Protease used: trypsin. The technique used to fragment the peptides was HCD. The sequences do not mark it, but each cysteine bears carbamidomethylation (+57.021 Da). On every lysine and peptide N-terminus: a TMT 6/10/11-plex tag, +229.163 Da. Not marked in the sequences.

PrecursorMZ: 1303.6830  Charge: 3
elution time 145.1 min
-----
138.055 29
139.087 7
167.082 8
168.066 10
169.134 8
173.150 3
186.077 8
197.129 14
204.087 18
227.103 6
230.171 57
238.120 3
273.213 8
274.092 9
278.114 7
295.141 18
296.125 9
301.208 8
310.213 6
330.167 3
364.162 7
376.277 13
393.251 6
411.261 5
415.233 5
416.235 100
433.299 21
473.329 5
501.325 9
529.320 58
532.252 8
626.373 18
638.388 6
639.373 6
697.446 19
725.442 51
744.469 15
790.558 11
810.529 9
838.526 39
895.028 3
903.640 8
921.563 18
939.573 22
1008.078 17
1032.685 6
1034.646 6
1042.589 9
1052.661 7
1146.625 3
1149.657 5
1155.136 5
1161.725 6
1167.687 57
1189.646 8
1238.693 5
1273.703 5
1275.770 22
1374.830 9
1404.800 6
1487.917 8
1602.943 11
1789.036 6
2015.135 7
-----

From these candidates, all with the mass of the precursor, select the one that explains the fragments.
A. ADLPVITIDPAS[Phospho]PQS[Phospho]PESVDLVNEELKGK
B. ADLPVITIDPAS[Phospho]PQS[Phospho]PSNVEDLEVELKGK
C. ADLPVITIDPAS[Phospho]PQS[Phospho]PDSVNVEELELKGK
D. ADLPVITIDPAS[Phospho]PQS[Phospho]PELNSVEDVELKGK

Option A.

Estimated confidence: secure
Marked peaks: y_1 at 376.277; y_2 at 433.299; y_3 at 790.558; y_4 at 903.640; y_5 at 1032.685; y_6 at 1161.725; y_7 at 1275.770; y_7²⁺ at 638.388; y_8 at 1374.830; y_9 at 1487.917; y_9²⁺ at 744.469; y_10 at 1602.943; y_12 at 1789.036; y_12²⁺ at 895.028; y_14 at 2015.135; y_14²⁺ at 1008.078; b_1 at 301.208; b_2 at 416.235; b_3 at 529.320; b_4 at 626.373; b_5 at 725.442; b_6 at 838.526; b_7 at 939.573; b_8 at 1052.661; b_9 at 1167.687; y_15-H3PO4²⁺ at 1042.589; y_17-H3PO4²⁺ at 1155.136; b_7-H2O at 921.563; b_8-H2O at 1034.646; b_12-H3PO4 at 1404.800; a_1 at 273.213; a_3 at 501.325; a_5 at 697.446; a_6 at 810.529; int PV-CO at 169.134; int PV at 197.129; int PE at 227.103; int LPV at 310.213; int TID at 330.167; int PVIT at 411.261; int PVITID at 639.373; whole tag at 230.171